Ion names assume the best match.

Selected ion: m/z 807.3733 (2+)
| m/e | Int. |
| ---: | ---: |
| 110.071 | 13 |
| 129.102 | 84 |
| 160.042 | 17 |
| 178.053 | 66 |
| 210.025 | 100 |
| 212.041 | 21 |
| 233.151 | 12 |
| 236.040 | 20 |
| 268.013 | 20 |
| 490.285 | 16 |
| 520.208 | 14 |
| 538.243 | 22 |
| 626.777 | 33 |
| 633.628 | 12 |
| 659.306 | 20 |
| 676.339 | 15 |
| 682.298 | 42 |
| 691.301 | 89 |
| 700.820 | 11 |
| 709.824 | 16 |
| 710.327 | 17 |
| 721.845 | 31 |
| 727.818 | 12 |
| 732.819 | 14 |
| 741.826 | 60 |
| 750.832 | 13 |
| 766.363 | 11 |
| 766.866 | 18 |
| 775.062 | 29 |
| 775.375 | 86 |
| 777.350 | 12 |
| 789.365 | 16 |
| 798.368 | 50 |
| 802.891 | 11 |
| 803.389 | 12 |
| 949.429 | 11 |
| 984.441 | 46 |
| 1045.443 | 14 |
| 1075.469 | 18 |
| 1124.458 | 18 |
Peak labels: 233.151 -> y2 +TL, 490.285 -> y4 +KE, 676.339 -> y11 2+, 520.208 -> b4, 777.350 -> b6 +KE, 1124.458 -> b9 +ESM, 626.777 -> b10 2+ +K, 691.301 -> b11 2+ +E, 741.826 -> b12 2+ +T, 949.429 -> y8-NH3, 682.298 -> b11-H2O 2+, 732.819 -> b12-H2O 2+, 775.375 -> parent-CH4SO 2+, 798.368 -> parent-H2O 2+
Peptide matches:
  M[+15.9949]DKEKEESMKETL 0.99
Mods: oxidation on M1 | Formula: C65H112N16O27S2 | Calculated mass: 1612.7324 Da | Error: -0.2 ppm | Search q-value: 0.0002 | Measured neutral mass: 1612.732 Da | Order taken from the database: M1-D2, K3-E4, K5-E6, E7-M9

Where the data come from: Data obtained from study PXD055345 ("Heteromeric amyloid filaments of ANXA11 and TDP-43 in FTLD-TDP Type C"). The sample is from Homo sapiens. Conditions of this sample: material: prefrontal cortex, sarkosyl-insoluble filament extract; clinical group: FTLD-TDP type C; extract: sarkosyl-insoluble, chymotrypsin digest; fraction: 1. Digested with chymotrypsin. These are HCD spectra acquired on Q Exactive Plus.